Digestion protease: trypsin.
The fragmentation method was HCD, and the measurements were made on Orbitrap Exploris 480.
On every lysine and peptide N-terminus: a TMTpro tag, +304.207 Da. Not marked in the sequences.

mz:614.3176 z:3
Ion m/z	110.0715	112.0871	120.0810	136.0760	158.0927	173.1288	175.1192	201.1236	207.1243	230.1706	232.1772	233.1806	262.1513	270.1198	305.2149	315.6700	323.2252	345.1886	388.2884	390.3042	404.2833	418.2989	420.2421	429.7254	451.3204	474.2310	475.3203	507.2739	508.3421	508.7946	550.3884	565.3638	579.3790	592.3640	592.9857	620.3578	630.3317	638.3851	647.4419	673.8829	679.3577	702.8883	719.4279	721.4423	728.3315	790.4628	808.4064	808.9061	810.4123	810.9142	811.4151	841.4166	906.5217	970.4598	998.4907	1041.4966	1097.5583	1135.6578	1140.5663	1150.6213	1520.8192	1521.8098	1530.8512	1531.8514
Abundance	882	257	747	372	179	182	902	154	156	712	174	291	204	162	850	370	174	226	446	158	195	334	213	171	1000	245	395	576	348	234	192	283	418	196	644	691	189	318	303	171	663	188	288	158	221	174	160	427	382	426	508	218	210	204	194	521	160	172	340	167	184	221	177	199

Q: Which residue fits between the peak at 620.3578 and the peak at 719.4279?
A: It works out to 99.0701, which fits valine (V) (residue mass 99.0684).

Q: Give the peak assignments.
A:
175.1192 y(1) +R
262.1513 y(2) +S
420.2421 b(1) +D
507.2739 b(2) +S
620.3578 b(3) +I
719.4279 b(4) +V
790.4628 b(5) +A
158.0927 y(1)-NH3
345.1886 y(3)-CH4SO
474.2310 y(4)-CH4SO
630.3317 y(5)-CH4SO
592.3640 a(3)
592.9857 precursor-CH4SO 3+
112.0871 imm(R-NH3)
305.2149 tag ion

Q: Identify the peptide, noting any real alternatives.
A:
  DSIVAELDREM(ox)SR 0.99

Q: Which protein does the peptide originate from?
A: Coatomer subunit epsilon (COPE, O14579), residues 98 to 110.